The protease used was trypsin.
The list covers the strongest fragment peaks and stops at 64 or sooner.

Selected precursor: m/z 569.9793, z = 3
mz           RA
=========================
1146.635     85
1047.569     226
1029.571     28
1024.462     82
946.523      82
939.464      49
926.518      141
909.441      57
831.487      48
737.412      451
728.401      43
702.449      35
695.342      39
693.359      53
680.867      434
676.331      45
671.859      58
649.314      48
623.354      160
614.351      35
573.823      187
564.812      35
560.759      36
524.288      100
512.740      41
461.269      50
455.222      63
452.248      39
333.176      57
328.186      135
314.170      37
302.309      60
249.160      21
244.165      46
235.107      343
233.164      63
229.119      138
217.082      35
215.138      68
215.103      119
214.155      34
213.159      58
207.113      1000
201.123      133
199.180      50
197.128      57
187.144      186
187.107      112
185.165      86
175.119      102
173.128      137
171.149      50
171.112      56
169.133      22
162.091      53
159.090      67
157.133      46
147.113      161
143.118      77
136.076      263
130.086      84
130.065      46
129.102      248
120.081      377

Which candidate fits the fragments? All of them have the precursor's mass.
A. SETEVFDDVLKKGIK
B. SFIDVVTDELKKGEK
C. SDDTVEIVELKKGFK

Best fit: B
Count the b and y ions that match: 2 for A, 14 for B and 1 for C.

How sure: 0.99
What each peak is:
* 207.113 = a2
* 737.412 = y13(2+)
* 680.867 = y12(2+)
* 120.081 = immonium F
* 235.107 = b2
* 129.102 = y1-18
* 1047.569 = y9
* 573.823 = y10(2+)
* 147.113 = y1
* 623.354 = y11(2+)
* 229.119 = internal-ID
* 173.128 = internal-VT-28
* 328.186 = internal-IDV
* 201.123 = internal-VT
* 215.103 = internal-DV
* 187.107 = internal-DV-28
* 524.288 = y9(2+)
* 1146.635 = y10
* 130.086 = y1-17
* 946.523 = y8
* 671.859 = y12-18(2+)
* 333.176 = y3
* 461.269 = y4
* 831.487 = y7
* 728.401 = y13-18(2+)
* 314.170 = internal-DVV
* 614.351 = y11-18(2+)
* 702.449 = y6
* 217.082 = internal-TD
* 564.812 = y10-18(2+)